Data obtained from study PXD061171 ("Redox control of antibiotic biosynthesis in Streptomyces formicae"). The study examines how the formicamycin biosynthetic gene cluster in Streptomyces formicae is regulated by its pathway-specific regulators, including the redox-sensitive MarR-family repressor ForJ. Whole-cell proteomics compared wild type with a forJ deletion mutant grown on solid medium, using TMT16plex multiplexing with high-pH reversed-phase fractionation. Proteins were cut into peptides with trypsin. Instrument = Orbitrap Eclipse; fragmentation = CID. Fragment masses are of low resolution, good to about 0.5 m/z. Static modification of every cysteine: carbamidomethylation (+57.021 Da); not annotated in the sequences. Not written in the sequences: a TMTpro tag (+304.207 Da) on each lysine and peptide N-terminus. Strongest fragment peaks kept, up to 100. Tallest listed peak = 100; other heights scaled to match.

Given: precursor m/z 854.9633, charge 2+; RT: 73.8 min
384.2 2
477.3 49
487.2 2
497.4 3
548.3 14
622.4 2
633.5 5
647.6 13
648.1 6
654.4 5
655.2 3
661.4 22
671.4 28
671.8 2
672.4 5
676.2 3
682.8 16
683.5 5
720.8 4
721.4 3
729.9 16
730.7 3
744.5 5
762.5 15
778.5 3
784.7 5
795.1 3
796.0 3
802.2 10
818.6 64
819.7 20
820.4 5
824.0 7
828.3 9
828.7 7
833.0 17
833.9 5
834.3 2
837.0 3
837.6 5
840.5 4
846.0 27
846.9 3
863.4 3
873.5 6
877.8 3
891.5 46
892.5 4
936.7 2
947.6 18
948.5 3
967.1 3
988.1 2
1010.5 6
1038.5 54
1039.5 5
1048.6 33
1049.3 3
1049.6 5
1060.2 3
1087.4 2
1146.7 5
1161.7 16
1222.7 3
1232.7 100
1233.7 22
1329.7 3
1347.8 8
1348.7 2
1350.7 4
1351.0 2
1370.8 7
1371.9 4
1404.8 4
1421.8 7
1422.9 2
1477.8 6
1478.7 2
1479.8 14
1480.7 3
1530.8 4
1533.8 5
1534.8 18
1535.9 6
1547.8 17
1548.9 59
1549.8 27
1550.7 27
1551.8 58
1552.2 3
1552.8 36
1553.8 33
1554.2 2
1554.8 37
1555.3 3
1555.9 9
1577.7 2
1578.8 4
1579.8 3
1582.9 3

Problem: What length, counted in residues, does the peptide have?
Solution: It contains 14 residues.

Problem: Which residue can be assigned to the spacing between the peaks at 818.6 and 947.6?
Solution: The gap comes to 129.0. The residue that fits is glutamate (E), residue mass 129.0.

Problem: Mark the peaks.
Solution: 477.3 is b2 | 548.3 is b3 | 633.5 is a4 | 654.4 is y7-NH3 | 661.4 is b4 | 671.4 is y7 | 744.5 is b5-H2O | 762.5 is b5 | 818.6 is y8 | 819.7 is y8 iso1 | 846.0 is p-H2O²⁺ | 863.4 is a6 | 873.5 is b6-H2O | 891.5 is b6 | 892.5 is b6 iso1 | 947.6 is y9 | 948.5 is y9 iso1 | 1010.5 is a7 | 1038.5 is b7 | 1039.5 is b7 iso1 | 1048.6 is y10 | 1161.7 is y11 | 1222.7 is b9 | 1232.7 is y12 | 1233.7 is y12 iso1 | 1329.7 is y13-H2O | 1347.8 is y13 | 1348.7 is y13 iso1 | 1350.7 is b11 | 1421.8 is b12 | 1422.9 is b12 iso1 | 1534.8 is b13 | 1535.9 is b13 iso1

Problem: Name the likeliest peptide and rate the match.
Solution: GDALTEFPSGAALR
Estimated confidence: very high

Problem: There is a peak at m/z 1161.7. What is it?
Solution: m/z: 1161.7 | Ion: y11 | Description: the last 11 residues (LTEFPSGAALR), charge 1+

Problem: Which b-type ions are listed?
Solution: b2, b3, b4, b5, b6, b7, b9, b11, b12 and b13.

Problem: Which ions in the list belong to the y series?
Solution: y7, y8, y9, y10, y11, y12 and y13.

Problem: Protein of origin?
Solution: Histidinol dehydrogenase (hisD, A0A291Q5H6), residues 9 to 22.